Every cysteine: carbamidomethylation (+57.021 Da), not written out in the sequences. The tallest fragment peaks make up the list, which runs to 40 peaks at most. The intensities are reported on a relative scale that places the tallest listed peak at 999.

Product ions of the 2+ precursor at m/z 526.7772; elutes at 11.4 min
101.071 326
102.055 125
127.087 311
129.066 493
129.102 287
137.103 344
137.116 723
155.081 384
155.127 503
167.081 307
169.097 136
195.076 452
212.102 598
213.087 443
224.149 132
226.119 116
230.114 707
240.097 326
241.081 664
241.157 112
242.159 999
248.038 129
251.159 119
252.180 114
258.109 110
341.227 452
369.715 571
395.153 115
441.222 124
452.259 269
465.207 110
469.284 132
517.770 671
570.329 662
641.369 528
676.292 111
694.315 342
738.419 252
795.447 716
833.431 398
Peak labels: 155.127: y1, 242.159: y2, 341.227: y3, 469.284: y4, 570.329: y5, 641.369: y6, 738.419: y7, 369.715: y7++, 795.447: y8, 258.109: b2, 137.116: y1-H2O, 224.149: y2-H2O, 452.259: y4-NH3, 240.097: b2-H2O, 241.081: b2-NH3, 395.153: b4-NH3, 465.207: b5-H2O, 694.315: b7-H2O, 101.071: a1, 230.114: a2, 517.770: parent-H2O++, 127.087: GP-CO internal, 155.081: GP internal, 169.097: PA internal, 226.119: GPA internal, 102.055: imm(E)
Top candidate: QEGPATQVSK(+8.01)
Match confidence: 99%
Modified residues: a heavy SILAC label on K10 | Theoretical neutral mass: 1051.5389 Da | Precursor error: +0.9 ppm | Protein match: Treacle protein (TCOF1, Q13428) | Location: 1055-1064 | Neutral mass: 1051.540 Da | Residues whose order the peaks leave open: Q1-E2

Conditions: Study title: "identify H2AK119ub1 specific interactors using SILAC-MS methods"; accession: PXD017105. Organism: Homo sapiens. The study seeks nuclear proteins that bind specifically to nucleosomes carrying H2A lysine 119 monoubiquitination. Immobilised unmodified H2A or H2AK119ub1 mononucleosomes were incubated with SILAC light or heavy 293T nuclear extracts, and the pull-downs were combined and analysed in forward and label-swapped reverse experiments, each in duplicate. Conditions of this sample: strain: HEK293T; material: nuclear extract pull-down; extract: mononucleosome pull-down, in-gel digest; bait: H2AK119ub1 mononucleosome and unmodified H2A mononucleosome mixed. Digestion of the proteins employed trypsin. Precursors were fragmented using HCD; instrument: Q Exactive.